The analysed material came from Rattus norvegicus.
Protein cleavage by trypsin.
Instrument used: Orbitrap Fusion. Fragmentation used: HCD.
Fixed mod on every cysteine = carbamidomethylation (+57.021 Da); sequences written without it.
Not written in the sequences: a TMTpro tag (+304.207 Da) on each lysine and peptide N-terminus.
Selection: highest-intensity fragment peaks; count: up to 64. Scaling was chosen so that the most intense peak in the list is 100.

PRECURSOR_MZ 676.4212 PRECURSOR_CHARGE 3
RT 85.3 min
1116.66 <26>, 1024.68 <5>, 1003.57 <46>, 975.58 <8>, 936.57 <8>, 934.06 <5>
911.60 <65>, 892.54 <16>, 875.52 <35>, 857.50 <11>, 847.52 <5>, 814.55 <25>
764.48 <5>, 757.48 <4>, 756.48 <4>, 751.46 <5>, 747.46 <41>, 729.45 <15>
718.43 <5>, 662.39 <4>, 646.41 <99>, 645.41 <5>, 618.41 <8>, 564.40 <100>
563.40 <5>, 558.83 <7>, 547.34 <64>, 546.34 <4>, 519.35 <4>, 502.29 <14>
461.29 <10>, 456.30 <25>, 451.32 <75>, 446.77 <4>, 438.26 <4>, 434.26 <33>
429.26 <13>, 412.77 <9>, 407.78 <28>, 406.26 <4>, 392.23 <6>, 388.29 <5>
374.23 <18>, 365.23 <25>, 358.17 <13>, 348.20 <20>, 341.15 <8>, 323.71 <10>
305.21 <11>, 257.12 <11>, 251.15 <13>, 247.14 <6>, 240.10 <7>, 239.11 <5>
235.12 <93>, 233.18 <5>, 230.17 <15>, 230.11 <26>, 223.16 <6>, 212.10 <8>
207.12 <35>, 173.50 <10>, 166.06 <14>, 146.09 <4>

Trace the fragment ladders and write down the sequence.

The 3+ precursor ion, m/z 676.4212, has neutral mass 2026.242 Da.

From a start of water plus a proton (19.018), the y ions read from the C-terminal end:
y1 451.32: +432.30 = K(+304.21)
y2 564.40: +113.08 = L/I
y4 814.55: +250.15 = a gap that could be H + L/I
y5 911.60: +97.05 = P
y6 1024.68: +113.08 = L/I
From the final y ion to the full peptide (MH+): 1002.57 = an unread stretch

With a proton (1.007) as the starting point, the b ladder from the N-terminus reads:
b1 434.26: +433.25 = E with the terminal +304.21
b2 547.34: +113.08 = L/I
b3 646.41: +99.07 = V
b4 747.46: +101.05 = T
b5 875.52: +128.06 = Q
b6 1003.57: +128.05 = Q
b7 1116.66: +113.09 = L/I

The steps fix ELVTQQLP{250.15}LK, where a mass stands for residues that they leave open. I and L are not distinguished.

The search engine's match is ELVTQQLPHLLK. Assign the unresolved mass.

250.15 Da is HL, whose residues add up to 250.143.
The whole peptide comes to 2026.244 Da, against 2026.242 measured.

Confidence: confident
Peak assignments: 207.12 internal-PH-CO | 212.10 internal-TQ-H2O | 223.16 internal-HL-CO | 230.11 internal-TQ | 235.12 internal-PH | 251.15 internal-HL | 257.12 internal-QQ | 305.21 whole tag | 348.20 internal-LPH | 358.17 internal-TQQ | 406.26 a1 | 407.78 y4++ | 434.26 b1 | 451.32 y1 | 456.30 y5++ | 461.29 y9+++ | 519.35 a2 | 547.34 b2 | 564.40 y2 | 618.41 a3 | 646.41 b3 | 729.45 b4-H2O | 747.46 b4 | 814.55 y4 | 847.52 a5 | 857.50 b5-H2O | 875.52 b5 | 911.60 y5 | 975.58 a6 | 1003.57 b6 | 1024.68 y6 | 1116.66 b7